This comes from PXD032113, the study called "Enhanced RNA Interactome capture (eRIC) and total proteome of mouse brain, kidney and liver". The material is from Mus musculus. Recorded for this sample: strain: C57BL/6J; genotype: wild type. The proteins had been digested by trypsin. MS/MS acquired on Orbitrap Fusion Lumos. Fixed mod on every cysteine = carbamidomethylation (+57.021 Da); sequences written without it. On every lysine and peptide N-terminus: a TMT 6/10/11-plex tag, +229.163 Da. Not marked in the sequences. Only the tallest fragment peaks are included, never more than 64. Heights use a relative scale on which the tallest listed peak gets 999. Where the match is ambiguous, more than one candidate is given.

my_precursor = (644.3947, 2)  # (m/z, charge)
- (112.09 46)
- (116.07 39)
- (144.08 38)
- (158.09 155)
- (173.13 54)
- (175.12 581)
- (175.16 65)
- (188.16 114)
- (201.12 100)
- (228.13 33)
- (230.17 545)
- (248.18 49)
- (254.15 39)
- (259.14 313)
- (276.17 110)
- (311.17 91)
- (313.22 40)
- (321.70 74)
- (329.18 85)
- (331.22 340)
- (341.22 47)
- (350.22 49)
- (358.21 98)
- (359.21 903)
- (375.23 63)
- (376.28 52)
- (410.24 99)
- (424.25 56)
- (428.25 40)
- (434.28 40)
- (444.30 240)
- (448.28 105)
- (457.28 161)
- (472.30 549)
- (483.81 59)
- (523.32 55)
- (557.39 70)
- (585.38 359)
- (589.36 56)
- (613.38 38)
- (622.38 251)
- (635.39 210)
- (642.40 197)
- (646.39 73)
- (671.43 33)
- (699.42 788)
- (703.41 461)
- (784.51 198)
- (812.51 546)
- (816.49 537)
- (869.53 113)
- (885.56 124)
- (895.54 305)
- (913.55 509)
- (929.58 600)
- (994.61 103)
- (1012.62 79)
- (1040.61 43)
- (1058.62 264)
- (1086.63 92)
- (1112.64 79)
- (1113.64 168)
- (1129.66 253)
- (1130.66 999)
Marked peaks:
ion	m/z
y_1 +R	175.12
y_2 +T	276.17
y_3 +V	375.23
y_5 +LT	589.36
y_6 +G	646.39
y_7 +G	703.41
y_8 +L	816.49
y_9 +I	929.58
b_1 +E	359.21
b_2 +I	472.30
b_3 +L	585.38
b_4 +G	642.40
b_5 +G	699.42
b_6 +L	812.51
b_7 +T	913.55
b_8 +V	1012.62
y_1-NH3	158.09
y_2-NH3	259.14
y_3-NH3	358.21
b_7-H2O	895.54
b_8-H2O	994.61
a_1	331.22
a_2	444.30
a_3	557.39
a_5	671.43
a_6	784.51
a_7	885.56
p-H2O 2+	635.39
internal TV-CO	173.13
internal TV	201.12
internal LGG	228.13
internal GGLT	329.18
internal ILGG	341.22
imm(R-NH3)	112.09
cleaved tag	230.17
Candidates, best first: {"EILGGLTVTR": "very high, 99%"}
Formula: C54[13C]4H103N14[15N]O17
Calculated mass: 1286.7761 Da
Mass error: -1.0 ppm
Backbone bonds with an ion: 9 of 9
Taxon: Mus musculus
Neutral mass: 1286.775 Da
Order not fixed by the main ion series: none